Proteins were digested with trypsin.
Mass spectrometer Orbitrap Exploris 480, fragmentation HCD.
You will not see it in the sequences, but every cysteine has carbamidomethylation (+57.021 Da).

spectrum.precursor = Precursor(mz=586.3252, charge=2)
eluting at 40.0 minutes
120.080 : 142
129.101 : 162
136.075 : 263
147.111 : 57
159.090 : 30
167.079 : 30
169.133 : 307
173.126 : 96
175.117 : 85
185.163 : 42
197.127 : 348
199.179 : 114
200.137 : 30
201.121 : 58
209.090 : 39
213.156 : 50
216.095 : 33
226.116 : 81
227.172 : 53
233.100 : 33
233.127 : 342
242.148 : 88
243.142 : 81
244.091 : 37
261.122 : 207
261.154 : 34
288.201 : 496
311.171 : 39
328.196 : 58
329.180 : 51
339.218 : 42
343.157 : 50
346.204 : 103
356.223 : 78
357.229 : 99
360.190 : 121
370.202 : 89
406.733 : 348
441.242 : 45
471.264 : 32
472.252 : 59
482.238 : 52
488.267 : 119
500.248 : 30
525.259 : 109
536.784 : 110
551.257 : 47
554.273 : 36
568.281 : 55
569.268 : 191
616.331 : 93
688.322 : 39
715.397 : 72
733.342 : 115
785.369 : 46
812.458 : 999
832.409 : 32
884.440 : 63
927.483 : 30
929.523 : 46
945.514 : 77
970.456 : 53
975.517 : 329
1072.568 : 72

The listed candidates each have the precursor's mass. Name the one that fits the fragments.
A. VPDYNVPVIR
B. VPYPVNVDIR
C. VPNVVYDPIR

Answer: B
Totals of matched b and y ions: 10 for A, 13 for B and 9 for C.

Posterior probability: 99%
Peak labels: 812.458 y7, 288.201 y2, 406.733 y7²⁺, 197.127 b2, 233.127 PY-CO internal, 975.517 y8, 169.133 a2, 136.075 immonium Y, 261.122 PY internal, 360.190 b3, 488.267 y8²⁺, 536.784 y9²⁺, 525.259 PVNVD internal, 616.331 y5, 175.117 y1, 1072.568 y9, 715.397 y6, 884.440 b8, 311.171 PVN internal